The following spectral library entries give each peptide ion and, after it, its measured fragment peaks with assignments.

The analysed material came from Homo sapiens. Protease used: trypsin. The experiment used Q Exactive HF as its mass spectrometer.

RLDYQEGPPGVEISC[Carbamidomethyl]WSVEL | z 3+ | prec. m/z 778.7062
183.149 123
187.107 52 int SV
187.144 86
197.128 307
201.123 98 int IS
211.144 117
215.139 112
225.123 55
226.154 49
229.118 131 int LD
243.134 883 y2-18
244.166 189
248.070 109 int SC[Carbamidomethyl]
252.134 59 int GPP
261.145 139 y2
310.212 54
323.208 48
383.192 115 int PGVE
385.218 114 b3
401.204 111
403.196 61 b6(2+)
416.138 71 int SC[Carbamidomethyl]W-18
431.708 53 b7(2+)
434.148 55 int SC[Carbamidomethyl]W
454.232 68
480.241 121
486.294 63
496.280 64 int PGVEI
503.168 57
521.791 56
548.284 128 b4
557.270 55 b10(2+)
593.323 63
606.801 62 b11(2+)
671.324 123 b12(2+)
676.344 240 b5
728.368 50
763.401 123
805.383 362 b6
829.442 95
834.403 65
843.910 77
844.396 91 b7-18
845.387 59 b7-17
862.404 999 b7
908.429 239
951.465 61
959.458 118 b8
960.508 75
964.970 149
966.441 91
1021.508 69
1042.572 758
1072.605 171
1095.494 61
1113.528 211 b10
1184.615 65
1212.602 254 b11
1341.644 323 b12
1362.623 148
1454.732 164 b13
1541.761 102 b14
1701.806 61 b15
1827.834 75
Est. probability: 99%